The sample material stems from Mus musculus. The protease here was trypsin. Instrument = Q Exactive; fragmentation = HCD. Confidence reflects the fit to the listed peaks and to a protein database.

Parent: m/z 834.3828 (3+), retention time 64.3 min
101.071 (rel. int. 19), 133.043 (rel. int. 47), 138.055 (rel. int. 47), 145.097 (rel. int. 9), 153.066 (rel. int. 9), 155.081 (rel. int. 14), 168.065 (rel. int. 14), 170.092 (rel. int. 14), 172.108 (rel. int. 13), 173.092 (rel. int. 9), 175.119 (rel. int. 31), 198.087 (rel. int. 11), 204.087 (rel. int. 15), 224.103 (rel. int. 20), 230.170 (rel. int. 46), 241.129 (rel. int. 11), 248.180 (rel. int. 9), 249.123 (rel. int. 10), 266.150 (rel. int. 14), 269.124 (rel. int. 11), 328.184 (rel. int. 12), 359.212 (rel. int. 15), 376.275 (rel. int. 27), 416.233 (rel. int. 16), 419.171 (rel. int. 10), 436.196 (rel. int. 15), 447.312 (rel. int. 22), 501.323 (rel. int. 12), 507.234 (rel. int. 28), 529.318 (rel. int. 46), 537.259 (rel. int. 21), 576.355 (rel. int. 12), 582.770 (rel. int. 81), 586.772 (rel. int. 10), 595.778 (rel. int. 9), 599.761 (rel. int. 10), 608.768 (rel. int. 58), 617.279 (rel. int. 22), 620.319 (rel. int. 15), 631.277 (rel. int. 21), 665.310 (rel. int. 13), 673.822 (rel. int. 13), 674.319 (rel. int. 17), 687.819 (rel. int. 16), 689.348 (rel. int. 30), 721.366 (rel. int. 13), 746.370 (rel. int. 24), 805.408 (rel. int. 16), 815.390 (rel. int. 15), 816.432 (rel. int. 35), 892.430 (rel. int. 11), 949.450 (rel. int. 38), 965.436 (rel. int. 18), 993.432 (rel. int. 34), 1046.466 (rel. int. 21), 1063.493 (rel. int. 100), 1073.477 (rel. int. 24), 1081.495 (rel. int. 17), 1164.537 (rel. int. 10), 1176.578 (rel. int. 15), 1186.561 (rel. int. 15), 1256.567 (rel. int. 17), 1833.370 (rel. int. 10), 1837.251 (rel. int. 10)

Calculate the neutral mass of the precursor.
2500.127 Da, from (m/z − 1.00728) × 3.

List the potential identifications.
[TMT6plex]-EGIC[Carbamidomethyl]GSC[Carbamidomethyl]AM[Oxidation]NINGGNTLAC[Carbamidomethyl]TR (confidence 90%)

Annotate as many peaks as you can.
133.043 is immonium C(cam), 175.119 is y1+, 230.170 is intact tag, 359.212 is b1+, 416.233 is b2+, 419.171 is y3-NH3+, 436.196 is y3+, 501.323 is a3+, 507.234 is y4+, 529.318 is b3+, 620.319 is y5+, 689.348 is b4+, 721.366 is y6+, 746.370 is b5+, 815.390 is b6-H2O+, 892.430 is y8+, 949.450 is y9+, 965.436 is a7+, 993.432 is b7+, 1046.466 is b8-H2O+, 1063.493 is y10+, 1176.578 is y11+

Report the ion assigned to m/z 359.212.
The ion b1+ accounts for m/z 359.212: the first residue (E), charge 1+.